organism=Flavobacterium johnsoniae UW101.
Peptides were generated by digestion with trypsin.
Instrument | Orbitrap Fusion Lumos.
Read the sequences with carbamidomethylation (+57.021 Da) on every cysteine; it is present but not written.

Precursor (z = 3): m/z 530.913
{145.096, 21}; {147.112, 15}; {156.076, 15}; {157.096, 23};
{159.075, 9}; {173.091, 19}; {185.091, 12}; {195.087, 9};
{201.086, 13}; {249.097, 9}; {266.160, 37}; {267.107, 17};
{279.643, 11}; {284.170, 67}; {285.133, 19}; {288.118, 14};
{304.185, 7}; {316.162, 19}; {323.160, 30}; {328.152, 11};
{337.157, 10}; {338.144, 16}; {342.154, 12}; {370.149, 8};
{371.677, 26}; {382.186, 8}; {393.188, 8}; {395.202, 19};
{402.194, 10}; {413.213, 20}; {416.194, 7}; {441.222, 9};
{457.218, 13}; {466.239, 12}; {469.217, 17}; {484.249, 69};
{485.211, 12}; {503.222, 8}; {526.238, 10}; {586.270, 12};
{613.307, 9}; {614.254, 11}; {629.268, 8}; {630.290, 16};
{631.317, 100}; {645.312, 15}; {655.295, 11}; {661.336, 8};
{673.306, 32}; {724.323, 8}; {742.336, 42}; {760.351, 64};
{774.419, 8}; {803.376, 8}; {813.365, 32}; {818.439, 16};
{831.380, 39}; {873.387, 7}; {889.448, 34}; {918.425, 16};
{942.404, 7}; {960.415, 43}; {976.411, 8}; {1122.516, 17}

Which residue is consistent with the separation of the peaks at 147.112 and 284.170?
A difference of 137.058 is observed; it matches histidine (H), residue mass 137.059.

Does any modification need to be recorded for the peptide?
Modifications to report: none.

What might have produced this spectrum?
1) SPFHGFSAEFAEHK, probability 0.99

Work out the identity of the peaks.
{"147.112": "y1", "157.096": "a2", "159.075": "SA internal", "173.091": "AE-28 internal", "185.091": "b2", "195.087": "HG internal", "201.086": "AE internal", "249.097": "EH-18 internal", "266.160": "y2-18", "267.107": "EH internal", "284.170": "y2", "285.133": "FH internal", "288.118": "SAE internal", "316.162": "y5(2+)", "328.152": "b6-18(2+)", "337.157": "b6(2+)", "338.144": "AEH internal", "342.154": "FHG internal", "371.677": "y6-18(2+)", "382.186": "PFH internal", "395.202": "y3-18", "413.213": "y3", "416.194": "b8(2+)", "441.222": "a4", "466.239": "y4-18", "469.217": "b4", "484.249": "y4", "485.211": "FAEH internal", "526.238": "b5", "613.307": "y5-18", "630.290": "y11(2+)", "631.317": "y5", "645.312": "a6", "655.295": "b6-18", "673.306": "b6", "803.376": "a8", "813.365": "b8-18", "831.380": "b8", "918.425": "y8", "942.404": "b9-18", "960.415": "b9", "1122.516": "y10"}

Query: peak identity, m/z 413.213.
The ion at m/z 413.213 is y3, corresponding to the last 3 residues (EHK), charge 1+.

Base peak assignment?
m/z 631.317 is assigned as y5, that is, the last 5 residues (FAEHK), charge 1+.